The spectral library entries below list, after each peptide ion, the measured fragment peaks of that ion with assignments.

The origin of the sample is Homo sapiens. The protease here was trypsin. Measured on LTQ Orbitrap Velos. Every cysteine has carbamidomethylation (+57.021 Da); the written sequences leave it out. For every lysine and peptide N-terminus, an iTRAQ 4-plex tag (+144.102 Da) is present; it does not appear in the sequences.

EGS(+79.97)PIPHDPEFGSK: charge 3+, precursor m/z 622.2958
```
110.071:134 <immonium H>
145.108:88 <whole tag>
149.023:56
163.119:80
166.061:89
175.119:61
183.149:40
199.108:77 <int. PE-28>
207.124:230 <int. PH-28>
227.102:146 <int. PE>
228.183:31
235.118:686 <int. PH>
253.093:218 <int. HD>
263.077:56
274.152:44 <b1>
279.159:47
291.215:202 <y1>
291.672:77 <y4^2>
312.120:62
332.135:130
350.146:433 <int. PHD>
378.247:124 <y2>
400.195:592 <b3-98>
404.718:79 <y6^2>
408.727:33
418.205:32
422.726:48 <b7-98^2>
435.269:271 <y3>
456.256:177
475.300:94
480.239:114 <b8-98^2>
497.248:279 <b4-98>
507.265:32
525.278:351
529.230:51 <b8^2>
530.763:116 <y8^2>
533.297:43
534.963:87
535.754:72
564.793:39
571.834:53
572.333:92
574.330:45
579.289:265 <y9^2>
580.280:54
581.338:80
582.337:850 <y4>
588.990:45
589.635:87 <precursor-98^3>
589.842:93
590.353:45
592.264:38
610.331:611 <b5-98>
628.344:100
680.314:206 <a5>
693.370:60 <y5-18>
708.308:210 <b5>
711.380:121 <y5>
772.413:37
790.421:56 <y6-18>
806.435:45
808.433:1000 <y6>
923.460:105 <y7>
1157.570:34 <y9>
```
Confidence in the match: secure

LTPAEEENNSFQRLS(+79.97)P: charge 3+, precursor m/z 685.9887
```
102.055:342 <immonium E>
120.081:206 <immonium F>
145.108:313 <whole tag>
149.045:100
167.082:122
175.119:287
185.092:497 <y2-98>
213.087:116
214.654:178
221.084:173
225.043:172
230.199:118 <a1>
239.095:151
241.081:225
258.194:382 <b1>
259.093:165
265.059:245 <y2-18>
285.010:123
291.215:311
298.140:134 <int. PAE>
298.177:139 <y3-98>
339.213:109
341.018:230
355.070:425
357.069:183
359.029:749
359.242:684 <b2>
361.027:333
369.224:236
371.278:201
390.284:190
402.214:117
427.184:102 <int. PAEE>
429.089:1000
431.087:196
444.220:300
444.576:152
454.278:302 <y4-98>
484.362:244
491.331:186
527.331:752 <b4>
552.256:167 <y4>
565.308:129
582.337:301 <y5-98>
614.342:201
627.856:128
635.871:890
637.854:284
643.219:162
656.374:705 <b5>
663.285:100 <y5-17>
688.306:119
701.372:164
729.404:383 <y6-98>
785.417:498 <b6>
786.372:143
787.376:219
816.435:313 <y7-98>
827.392:123
830.911:109 <b13^2>
900.462:193
914.459:194 <b7>
930.476:152 <y8-98>
1013.546:166
```
Confidence in the match: secure